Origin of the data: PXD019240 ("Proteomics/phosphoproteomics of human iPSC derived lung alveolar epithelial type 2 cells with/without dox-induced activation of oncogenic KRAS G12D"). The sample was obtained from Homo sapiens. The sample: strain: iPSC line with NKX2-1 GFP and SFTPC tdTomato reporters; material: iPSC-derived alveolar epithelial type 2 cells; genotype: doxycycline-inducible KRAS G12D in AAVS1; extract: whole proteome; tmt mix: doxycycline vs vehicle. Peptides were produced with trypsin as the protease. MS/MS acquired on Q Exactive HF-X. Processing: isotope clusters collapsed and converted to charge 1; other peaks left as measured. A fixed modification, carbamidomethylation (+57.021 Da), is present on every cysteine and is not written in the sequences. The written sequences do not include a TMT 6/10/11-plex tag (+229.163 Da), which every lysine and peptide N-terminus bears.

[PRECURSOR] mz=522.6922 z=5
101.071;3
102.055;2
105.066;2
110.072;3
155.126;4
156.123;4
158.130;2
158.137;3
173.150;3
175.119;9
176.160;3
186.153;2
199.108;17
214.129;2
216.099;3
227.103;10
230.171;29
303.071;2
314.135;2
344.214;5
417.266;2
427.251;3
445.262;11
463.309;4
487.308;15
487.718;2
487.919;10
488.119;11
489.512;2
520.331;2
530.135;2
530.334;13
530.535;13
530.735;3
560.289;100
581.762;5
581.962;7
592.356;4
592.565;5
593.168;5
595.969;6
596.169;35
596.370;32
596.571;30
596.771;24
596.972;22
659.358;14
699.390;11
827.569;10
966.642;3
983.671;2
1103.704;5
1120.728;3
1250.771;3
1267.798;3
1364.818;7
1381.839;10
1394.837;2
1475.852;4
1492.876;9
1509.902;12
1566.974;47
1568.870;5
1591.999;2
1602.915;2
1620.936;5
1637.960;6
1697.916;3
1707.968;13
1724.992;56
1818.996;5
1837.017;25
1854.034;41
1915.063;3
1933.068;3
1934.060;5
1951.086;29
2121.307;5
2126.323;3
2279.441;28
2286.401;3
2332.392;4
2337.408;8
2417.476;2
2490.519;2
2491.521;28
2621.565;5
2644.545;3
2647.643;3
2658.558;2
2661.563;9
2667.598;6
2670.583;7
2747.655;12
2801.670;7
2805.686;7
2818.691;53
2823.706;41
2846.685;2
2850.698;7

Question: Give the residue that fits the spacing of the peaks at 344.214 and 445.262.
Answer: Gap of 101.048 observed, consistent with residue mass 101.048 for threonine (T).

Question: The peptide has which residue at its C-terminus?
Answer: That is arginine (R).

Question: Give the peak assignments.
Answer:
175.119,y1
827.569,y5
983.671,y6
1120.728,y7
1267.798,y8
1381.839,y9
1509.902,y10
1637.960,y11
1724.992,y12
1854.034,y13
1951.086,y14
344.214,b1
445.262,b2
560.289,b3
659.358,b4
966.642,y6-NH3
1103.704,y7-NH3
1250.771,y8-NH3
1364.818,y9-NH3
1492.876,y10-NH3
1620.936,y11-NH3
1707.968,y12-NH3
1837.017,y13-NH3
1933.068,y14-H2O
1934.060,y14-NH3
427.251,b2-H2O
417.266,a2
314.135,internal PES
101.071,immonium Q
102.055,immonium E
110.072,immonium H
230.171,intact tag

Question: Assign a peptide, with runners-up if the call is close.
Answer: NTDVPESQQNFHRPVKVR [firm]

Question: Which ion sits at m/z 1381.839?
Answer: The signal at m/z 1381.839 is annotated y9: the last 9 residues (NFHRPVKVR), charge 1+.